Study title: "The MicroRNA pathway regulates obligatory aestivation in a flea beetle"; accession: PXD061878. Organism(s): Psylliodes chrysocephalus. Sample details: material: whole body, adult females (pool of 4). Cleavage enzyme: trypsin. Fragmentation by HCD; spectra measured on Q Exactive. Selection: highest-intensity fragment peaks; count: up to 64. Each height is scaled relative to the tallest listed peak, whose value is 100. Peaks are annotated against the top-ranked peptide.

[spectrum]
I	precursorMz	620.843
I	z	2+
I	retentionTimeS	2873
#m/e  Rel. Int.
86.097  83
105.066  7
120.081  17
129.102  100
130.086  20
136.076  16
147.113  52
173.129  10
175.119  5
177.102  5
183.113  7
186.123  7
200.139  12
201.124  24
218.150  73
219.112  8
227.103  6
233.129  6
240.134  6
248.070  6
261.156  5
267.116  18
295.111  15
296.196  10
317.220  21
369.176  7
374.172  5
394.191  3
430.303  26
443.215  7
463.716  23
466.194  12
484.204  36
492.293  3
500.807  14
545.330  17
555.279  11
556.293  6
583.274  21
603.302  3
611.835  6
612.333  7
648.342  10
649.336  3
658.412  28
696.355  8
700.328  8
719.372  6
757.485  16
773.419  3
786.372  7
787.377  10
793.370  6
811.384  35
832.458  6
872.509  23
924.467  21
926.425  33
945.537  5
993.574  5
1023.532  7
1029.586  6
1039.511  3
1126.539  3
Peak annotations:
147.11 y1 +K
218.15 y2 +A
317.22 y3 +V
430.30 y4 +I
545.33 y5 +D
658.41 y6 +L
757.49 y7 +V
872.51 y8 +D
500.81 y9++ +K
369.18 b3 +(-17.03)-QEK
484.20 b4 +D
583.27 b5 +V
696.36 b6 +L
811.38 b7 +D
924.47 b8 +I
1023.53 b9 +V
129.10 y1-H2O
130.09 y1-NH3
200.14 y2-H2O
201.12 y2-NH3
492.29 y9-NH3++
466.19 b4-H2O
793.37 b7-H2O
555.28 a5
611.84 parent-H2O++
612.33 parent-NH3++
443.22 DVLD internal
86.10 imm L/I
First choice: (-17.03)-QEKDVLDIVAK
Probability correct: 0.99
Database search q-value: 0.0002
Precursor neutral mass: 1239.671 Da
Residues whose order the peaks leave open: Q1-E2
Probably co-isolated: ISIPEFYENK/2 at m/z 620.32, with y2 261.16, y5 700.33, y7 926.43, y8 1039.51, y9 1126.54